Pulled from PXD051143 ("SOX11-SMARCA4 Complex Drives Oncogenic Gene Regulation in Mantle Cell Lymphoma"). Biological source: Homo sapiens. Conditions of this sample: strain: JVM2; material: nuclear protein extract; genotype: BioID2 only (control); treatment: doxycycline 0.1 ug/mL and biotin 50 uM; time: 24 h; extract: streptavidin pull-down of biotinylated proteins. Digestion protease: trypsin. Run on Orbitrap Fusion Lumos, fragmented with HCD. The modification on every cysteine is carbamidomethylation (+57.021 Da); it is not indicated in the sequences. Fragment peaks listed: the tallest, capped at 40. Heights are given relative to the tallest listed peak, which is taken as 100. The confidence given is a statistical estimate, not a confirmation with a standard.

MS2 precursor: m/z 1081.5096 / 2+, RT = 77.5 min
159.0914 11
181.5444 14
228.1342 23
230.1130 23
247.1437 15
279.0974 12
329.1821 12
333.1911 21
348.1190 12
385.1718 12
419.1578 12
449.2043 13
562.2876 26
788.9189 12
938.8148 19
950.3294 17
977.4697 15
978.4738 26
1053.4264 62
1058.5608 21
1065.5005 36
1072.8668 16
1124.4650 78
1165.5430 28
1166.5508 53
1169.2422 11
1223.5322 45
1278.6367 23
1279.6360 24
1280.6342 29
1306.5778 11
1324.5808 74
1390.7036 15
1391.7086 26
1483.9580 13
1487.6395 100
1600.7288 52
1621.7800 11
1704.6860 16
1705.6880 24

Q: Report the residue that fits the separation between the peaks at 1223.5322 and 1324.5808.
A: For a gap of 101.0486, the match is threonine (T), with residue mass 101.0477.

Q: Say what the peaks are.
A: y3 +ASR = 333.1911; y9 = 1053.4264; y10 +A = 1124.4650; y11 +V = 1223.5322; y12 +T = 1324.5808; y13 +Y = 1487.6395; y14 +I = 1600.7288; b2 +VF = 247.1437; b4 +SD = 449.2043; b5 +I = 562.2876; y12-H2O = 1306.5778

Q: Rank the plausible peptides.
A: VFSDIIYTVASCTENEASR 0.99

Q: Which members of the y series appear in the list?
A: y3, y9, y10, y11, y12, y13 and y14.

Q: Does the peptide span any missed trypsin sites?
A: Zero.